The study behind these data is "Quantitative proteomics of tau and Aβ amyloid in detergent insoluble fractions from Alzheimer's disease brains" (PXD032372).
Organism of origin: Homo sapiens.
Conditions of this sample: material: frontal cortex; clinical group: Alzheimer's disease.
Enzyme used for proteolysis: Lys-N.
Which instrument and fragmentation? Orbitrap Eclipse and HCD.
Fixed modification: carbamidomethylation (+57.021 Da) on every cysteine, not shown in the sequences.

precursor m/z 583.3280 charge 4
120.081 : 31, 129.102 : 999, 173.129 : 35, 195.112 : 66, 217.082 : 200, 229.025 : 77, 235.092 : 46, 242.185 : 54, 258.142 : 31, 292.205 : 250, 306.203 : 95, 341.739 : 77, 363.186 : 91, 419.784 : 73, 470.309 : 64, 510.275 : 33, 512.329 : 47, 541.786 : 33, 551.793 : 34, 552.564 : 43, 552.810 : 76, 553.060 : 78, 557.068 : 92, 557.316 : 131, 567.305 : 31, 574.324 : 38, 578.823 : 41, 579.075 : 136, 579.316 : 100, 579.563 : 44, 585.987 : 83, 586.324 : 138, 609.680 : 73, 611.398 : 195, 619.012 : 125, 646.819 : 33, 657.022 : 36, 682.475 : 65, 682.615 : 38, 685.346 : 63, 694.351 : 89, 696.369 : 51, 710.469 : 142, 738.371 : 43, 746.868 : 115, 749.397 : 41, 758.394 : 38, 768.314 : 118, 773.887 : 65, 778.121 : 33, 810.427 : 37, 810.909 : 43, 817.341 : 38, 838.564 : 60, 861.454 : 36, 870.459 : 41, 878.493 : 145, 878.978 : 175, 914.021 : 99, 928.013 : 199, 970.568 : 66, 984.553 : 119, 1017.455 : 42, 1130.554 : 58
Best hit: KRNIVVKTVEMRDGEVIKES, confident
PTMs: none
Monoisotopic mass: 2329.2788 Da
Mass error: +1.8 ppm
Share of listed intensity explained: 35%
Bonds covered: 9 of 19
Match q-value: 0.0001
Taxon: Homo sapiens
Precursor neutral mass: 2329.283 Da
Residues the ladder does not order: K1-I4, V9-E15, E19-S20
Fragment annotation:
- y2, 235.092
- y3, 363.186
- y13^2+, 746.868
- y14^2+, 810.909
- b4, 512.329
- b5, 611.398
- b5^2+, 306.203
- b6, 710.469
- b7, 838.564
- b7^2+, 419.784
- b8^2+, 470.309
- b15^3+, 585.987
- b16^2+, 928.013
- b16^3+, 619.012
- b17^2+, 984.553
- y2-18, 217.082
- a6, 682.475
- prec-18^4+, 578.823
- prec-17^4+, 579.075
- b15^3+ isotope, 586.324